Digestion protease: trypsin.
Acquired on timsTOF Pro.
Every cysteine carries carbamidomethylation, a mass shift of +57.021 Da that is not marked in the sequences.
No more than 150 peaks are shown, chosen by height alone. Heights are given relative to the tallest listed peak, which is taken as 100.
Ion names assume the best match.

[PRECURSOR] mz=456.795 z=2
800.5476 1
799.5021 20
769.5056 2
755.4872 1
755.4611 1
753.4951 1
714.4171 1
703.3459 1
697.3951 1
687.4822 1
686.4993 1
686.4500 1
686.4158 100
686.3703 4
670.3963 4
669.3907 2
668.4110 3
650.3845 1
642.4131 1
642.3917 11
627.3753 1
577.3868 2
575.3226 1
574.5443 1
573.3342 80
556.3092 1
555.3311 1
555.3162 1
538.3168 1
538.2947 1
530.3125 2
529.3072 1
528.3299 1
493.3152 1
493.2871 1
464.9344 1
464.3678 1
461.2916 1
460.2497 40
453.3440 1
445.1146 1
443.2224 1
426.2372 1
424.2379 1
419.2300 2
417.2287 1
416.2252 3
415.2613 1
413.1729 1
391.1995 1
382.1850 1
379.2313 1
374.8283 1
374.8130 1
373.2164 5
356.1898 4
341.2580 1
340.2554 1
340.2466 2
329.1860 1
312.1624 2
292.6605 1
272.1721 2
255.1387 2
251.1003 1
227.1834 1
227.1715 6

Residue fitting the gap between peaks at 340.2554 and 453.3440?
gap=113.0886; residue=leucine or isoleucine (L/I); residue mass=113.0841

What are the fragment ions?
227.1715 -> b2; 272.1721 -> y2; 340.2554 -> b3; 356.1898 -> y3-17; 373.2164 -> y3; 443.2224 -> y4-17; 453.3440 -> b4; 460.2497 -> y4; 555.3162 -> y5-18; 556.3092 -> y5-17; 573.3342 -> y5; 668.4110 -> y6-18; 669.3907 -> y6-17; 686.4158 -> y6; 799.5021 -> y7

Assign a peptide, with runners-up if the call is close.
ILIISTPR
How sure: very high, 99%

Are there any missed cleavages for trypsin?
The peptide contains none.

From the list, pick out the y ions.
y2, y3, y4, y5, y6 and y7.

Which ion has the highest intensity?
For m/z 686.4158, the assignment is y6: the last 6 residues (IISTPR), charge 1+.